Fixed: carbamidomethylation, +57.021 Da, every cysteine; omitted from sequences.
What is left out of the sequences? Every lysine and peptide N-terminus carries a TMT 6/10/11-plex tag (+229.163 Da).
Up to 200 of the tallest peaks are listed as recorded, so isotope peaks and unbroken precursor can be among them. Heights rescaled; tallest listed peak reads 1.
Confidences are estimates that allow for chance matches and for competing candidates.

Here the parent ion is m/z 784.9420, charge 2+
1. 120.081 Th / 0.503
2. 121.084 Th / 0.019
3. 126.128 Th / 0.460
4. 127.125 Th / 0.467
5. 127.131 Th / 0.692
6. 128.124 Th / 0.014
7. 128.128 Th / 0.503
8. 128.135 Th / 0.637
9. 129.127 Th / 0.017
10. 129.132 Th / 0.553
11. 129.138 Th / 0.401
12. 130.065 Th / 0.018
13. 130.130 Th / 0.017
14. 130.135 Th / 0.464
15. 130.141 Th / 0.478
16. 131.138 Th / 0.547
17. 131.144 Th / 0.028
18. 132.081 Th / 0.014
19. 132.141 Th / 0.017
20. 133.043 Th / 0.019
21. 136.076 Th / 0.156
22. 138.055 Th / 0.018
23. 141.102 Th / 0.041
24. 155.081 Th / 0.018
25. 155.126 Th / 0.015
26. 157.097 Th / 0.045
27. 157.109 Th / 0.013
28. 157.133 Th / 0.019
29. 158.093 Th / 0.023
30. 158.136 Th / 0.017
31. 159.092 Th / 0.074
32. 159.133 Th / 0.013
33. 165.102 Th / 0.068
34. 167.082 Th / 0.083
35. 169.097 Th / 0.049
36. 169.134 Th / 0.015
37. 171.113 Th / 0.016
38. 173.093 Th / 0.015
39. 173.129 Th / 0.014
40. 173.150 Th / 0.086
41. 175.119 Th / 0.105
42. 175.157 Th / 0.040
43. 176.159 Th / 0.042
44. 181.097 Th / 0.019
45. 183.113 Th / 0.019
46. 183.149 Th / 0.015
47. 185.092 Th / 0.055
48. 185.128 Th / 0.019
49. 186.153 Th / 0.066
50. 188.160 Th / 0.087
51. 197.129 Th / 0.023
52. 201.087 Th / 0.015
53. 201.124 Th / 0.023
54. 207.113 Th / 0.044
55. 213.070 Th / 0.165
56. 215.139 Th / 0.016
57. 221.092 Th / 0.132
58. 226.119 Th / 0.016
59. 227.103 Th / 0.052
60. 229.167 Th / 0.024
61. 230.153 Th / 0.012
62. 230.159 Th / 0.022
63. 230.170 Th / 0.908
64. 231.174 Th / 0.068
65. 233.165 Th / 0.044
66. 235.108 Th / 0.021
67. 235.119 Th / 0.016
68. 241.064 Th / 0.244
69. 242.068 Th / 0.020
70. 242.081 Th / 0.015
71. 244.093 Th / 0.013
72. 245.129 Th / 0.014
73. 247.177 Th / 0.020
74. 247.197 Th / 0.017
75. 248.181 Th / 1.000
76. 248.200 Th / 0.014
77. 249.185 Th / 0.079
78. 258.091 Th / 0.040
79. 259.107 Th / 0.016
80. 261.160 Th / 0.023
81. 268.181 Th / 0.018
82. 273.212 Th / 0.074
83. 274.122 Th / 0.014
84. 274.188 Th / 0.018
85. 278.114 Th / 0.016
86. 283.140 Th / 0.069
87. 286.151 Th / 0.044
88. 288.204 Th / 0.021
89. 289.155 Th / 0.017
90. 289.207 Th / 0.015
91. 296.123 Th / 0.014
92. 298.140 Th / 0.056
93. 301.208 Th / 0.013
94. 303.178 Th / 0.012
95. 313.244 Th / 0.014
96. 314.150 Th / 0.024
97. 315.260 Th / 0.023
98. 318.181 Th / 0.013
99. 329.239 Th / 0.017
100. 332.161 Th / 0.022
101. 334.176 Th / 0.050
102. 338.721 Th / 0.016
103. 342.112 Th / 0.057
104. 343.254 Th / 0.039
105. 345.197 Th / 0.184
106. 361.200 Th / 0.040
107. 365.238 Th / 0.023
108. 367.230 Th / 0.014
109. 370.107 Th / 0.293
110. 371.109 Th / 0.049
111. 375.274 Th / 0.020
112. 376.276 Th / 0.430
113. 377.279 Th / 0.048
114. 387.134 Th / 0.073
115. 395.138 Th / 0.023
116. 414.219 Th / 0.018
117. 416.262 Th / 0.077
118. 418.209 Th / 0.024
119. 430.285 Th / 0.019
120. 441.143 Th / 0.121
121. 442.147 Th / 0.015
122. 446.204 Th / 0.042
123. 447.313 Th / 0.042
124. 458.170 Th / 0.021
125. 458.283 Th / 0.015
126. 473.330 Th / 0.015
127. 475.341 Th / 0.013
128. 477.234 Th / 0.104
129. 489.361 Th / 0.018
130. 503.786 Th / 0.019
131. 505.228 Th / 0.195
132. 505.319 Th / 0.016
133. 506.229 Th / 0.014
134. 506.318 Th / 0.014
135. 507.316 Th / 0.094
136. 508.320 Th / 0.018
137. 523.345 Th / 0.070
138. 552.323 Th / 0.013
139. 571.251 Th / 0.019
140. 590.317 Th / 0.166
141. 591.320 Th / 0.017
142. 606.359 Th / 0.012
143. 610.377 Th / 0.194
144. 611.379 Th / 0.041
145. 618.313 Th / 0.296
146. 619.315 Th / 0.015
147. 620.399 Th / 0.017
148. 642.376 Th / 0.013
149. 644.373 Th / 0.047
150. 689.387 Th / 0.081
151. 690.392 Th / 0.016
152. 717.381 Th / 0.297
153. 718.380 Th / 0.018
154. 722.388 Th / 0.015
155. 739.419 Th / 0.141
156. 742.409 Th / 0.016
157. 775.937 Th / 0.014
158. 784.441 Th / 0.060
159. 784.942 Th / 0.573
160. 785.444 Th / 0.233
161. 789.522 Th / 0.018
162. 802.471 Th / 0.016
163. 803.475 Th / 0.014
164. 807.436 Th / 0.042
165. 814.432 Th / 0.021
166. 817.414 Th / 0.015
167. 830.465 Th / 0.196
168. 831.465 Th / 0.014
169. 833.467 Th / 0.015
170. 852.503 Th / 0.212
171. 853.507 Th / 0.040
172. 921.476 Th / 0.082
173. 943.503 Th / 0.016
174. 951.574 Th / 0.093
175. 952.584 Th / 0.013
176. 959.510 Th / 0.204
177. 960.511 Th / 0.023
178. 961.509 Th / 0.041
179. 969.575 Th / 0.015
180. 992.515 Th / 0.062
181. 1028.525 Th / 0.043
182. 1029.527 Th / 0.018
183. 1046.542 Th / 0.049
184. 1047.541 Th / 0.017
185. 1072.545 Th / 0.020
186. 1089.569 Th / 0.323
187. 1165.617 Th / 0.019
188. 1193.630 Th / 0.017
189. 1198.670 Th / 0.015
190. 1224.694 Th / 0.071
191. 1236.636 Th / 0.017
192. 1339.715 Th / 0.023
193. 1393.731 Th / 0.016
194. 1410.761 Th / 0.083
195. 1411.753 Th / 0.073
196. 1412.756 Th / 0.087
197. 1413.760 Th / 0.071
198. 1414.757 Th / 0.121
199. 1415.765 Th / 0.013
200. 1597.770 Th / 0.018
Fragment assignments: 376.28 y1, 523.35 y2, 610.38 y3, 739.42 y4, 852.50 y5, 951.57 y6, 1224.69 y8, 345.20 b1, 505.23 b2, 618.31 b3, 717.38 b4, 830.47 b5, 959.51 b6, 1046.54 b7, 722.39 y4-NH3, 1028.53 b7-H2O, 477.23 a2, 590.32 a3, 689.39 a4, 802.47 a5, 775.94 p-H2O^2+, 784.94 p^2+, 120.08 imm(F), 133.04 imm(C(cam)), 230.17 whole tag, 126.13 reporter, 127.13 reporter, 127.13 reporter, 128.12 reporter, 128.13 reporter, 128.14 reporter, 129.13 reporter, 129.13 reporter, 129.14 reporter, 130.13 reporter, 130.14 reporter, 130.14 reporter, 131.14 reporter, 131.14 reporter, 121.08 imm(F) M+1, 132.14 reporter M+1, 231.17 whole tag M+1, 377.28 y1 M+1, 506.23 b2 M+1, 591.32 a3 M+1, 611.38 y3 M+1, 619.32 b3 M+1, 690.39 a4 M+1, 718.38 b4 M+1, 785.44 p^2+ M+1, 803.48 a5 M+1, 831.47 b5 M+1, 853.51 y5 M+1, 952.58 y6 M+1, 960.51 b6 M+1, 1029.53 b7-H2O M+1, 1047.54 b7 M+1
ID: DCLVLESFK
Assignment confidence: 0.99
Calculated monoisotopic mass: 1567.8686 Da
Precursor mass error: +0.6 ppm
Intensity explained: 62%
Cleavages seen: 8 of 8
Protein match: Phosphatidylinositol 4-phosphate 5-kinase type-1 gamma (PIP5K1C, O60331)
Location: 305-313
Protein's organism: Homo sapiens
Measured neutral mass: 1567.869 Da

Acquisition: Sample origin: Homo sapiens. Sample details: material: lung tissue; clinical group: never-smoker lung adenocarcinoma without EGFR or ALK alteration; extract: tryptic peptides, high-pH reversed-phase fraction, global proteome; fraction: 21. Digestion was done with trypsin. The instrument in this experiment was Q Exactive; ions were fragmented by HCD.